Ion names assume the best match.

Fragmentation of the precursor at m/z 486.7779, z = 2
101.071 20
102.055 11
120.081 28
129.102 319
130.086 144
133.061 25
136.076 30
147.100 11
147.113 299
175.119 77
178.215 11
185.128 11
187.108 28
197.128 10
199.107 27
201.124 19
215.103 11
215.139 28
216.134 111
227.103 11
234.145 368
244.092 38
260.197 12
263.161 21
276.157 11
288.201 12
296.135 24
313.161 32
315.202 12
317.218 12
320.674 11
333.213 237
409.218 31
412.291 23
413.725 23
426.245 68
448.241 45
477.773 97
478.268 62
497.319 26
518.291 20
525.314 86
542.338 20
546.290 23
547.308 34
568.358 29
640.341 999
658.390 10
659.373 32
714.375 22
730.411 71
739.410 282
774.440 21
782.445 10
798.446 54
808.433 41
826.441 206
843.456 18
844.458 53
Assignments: 129.10 (y1-H2O), 130.09 (y1-NH3), 147.11 (y1), 187.11 (internal-VS), 215.10 (internal-VD), 216.13 (y2-H2O), 234.15 (y2), 263.16 (b4++), 296.14 (b2-NH3), 313.16 (b2), 315.20 (y3-H2O), 320.67 (b5++), 333.21 (y3), 409.22 (b3-NH3), 413.73 (b7++), 426.25 (b3), 448.24 (y4), 477.77 (p-H2O++), 478.27 (p-NH3++), 497.32 (a4), 525.31 (b4), 547.31 (y5), 640.34 (b5), 739.41 (b6), 774.44 (y7), 798.45 (a7), 808.43 (b7-H2O), 826.44 (b7)
Suggested sequence: [Acetyl]-RNIVDVSK 0.85; alternatively something else 0.15
Theoretical neutral mass: 971.5400 Da
Intensity explained: 83%
Backbone bonds with an ion: 7 of 7

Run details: Experimental condition: run type: standard; material: synthetic tryptic peptide pool. The spectra come from Orbitrap Fusion ETD, and fragmentation was by HCD. Origin: chemical peptide synthesis.